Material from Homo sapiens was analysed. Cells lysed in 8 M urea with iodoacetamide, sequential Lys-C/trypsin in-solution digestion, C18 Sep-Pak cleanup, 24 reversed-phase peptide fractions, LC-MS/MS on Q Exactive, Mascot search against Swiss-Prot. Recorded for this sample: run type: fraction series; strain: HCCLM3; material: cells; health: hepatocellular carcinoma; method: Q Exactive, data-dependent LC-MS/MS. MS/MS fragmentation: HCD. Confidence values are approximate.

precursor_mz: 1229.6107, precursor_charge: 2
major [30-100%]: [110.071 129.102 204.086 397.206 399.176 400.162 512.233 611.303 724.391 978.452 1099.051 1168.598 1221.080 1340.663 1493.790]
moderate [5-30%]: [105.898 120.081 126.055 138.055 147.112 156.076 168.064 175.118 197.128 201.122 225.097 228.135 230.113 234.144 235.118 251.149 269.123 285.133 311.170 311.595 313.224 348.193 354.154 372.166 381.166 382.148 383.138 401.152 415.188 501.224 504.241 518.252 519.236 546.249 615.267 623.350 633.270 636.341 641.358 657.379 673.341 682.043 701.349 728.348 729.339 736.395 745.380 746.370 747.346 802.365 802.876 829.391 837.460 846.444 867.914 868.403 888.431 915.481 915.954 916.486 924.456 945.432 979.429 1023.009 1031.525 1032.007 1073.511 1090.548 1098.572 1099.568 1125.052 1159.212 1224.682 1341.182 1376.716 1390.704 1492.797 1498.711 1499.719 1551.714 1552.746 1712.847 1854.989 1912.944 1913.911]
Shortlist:
1) FNHFSLTLNTN[+0.9840]HGHILVDYSK	leaning
2) FNHFSLTLN[+0.9840]TNHGHILVDYSK	doubtful
The peaks do not settle the modification site.
From protein: Glucose-6-phosphate isomerase (GPI, P06744)
Position in protein: 37-57
Organism: Homo sapiens
Marked peaks for the first candidate:
110.07	imm H
120.08	imm F
129.10	y1-H2O
147.11	y1
201.12	internal SL
228.14	internal LN
234.14	y2
251.15	internal HI
285.13	internal HF
348.19	internal FSL
354.15	internal HFS-H2O
372.17	internal HFS
381.17	b3-H2O
382.15	b3-NH3
397.21	y3
399.18	b3
512.23	y4
518.25	a4
546.25	b4
611.30	y5
615.27	b5-H2O
633.27	b5
724.39	y6
728.35	b6-H2O
729.34	b6-NH3
746.37	b6
802.37	b14-H2O²⁺
802.88	b14-NH3²⁺
829.39	b7-H2O
837.46	y7
867.91	b15²⁺
915.95	b16-NH3²⁺
924.46	b16²⁺
1023.01	b18-NH3²⁺
1031.53	b18²⁺
1090.55	y19-NH3²⁺
1099.05	y19²⁺
1168.60	y10
1221.08	precursor-NH3²⁺
1498.71	y13
1712.85	y15
1912.94	y17